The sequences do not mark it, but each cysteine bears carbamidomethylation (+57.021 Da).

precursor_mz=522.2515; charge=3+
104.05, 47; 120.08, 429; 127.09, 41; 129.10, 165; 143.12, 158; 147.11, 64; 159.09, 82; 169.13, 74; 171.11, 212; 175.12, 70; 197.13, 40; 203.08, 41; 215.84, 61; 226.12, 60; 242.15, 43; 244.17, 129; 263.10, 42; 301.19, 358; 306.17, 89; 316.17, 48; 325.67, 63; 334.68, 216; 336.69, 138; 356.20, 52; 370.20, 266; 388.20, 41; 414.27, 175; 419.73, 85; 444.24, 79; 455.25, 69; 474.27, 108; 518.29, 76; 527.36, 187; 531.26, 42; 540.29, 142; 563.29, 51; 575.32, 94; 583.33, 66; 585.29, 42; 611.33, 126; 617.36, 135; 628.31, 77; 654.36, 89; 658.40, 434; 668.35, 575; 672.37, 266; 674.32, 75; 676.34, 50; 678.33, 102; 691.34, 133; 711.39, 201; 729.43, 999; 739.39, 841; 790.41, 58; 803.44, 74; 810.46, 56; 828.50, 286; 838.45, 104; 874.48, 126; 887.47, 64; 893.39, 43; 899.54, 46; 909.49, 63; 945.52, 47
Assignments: 175.12 y1, 474.27 y4, 575.32 y5, 672.37 y6, 336.69 y6(2+), 893.39 b7, 654.36 y6-H2O, 226.12 b2-H2O, 120.08 imm F, 159.09 imm W
Interpretation: DKWSNFDPTGLER (confidence 0.90)
Modified residues: none | Elemental formula: C69H101N19O23 | Calculated mass: 1563.7318 Da | Precursor mass error: +0.6 ppm | Intensity explained: 15% | Bonds covered: 4 of 12 | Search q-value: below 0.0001 | From protein: ATPase family AAA domain-containing protein 3A (Atad3a, Q925I1) | Protein positions: 44-56 | Neutral mass: 1563.733 Da
Likely co-fragmented peptide: CKELFPVQMEGVK (3+, m/z 522.27): 147.11 y1, 531.26 b4, 563.29 y5, 678.33 b5, 691.34 y6, 790.41 y7, 887.47 y8

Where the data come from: The origin of the sample is Mus musculus. The sample: genotype: wild type; health: healthy. The proteins underwent trypsin digestion. Instrument: Q Exactive HF-X (fragmentation by HCD).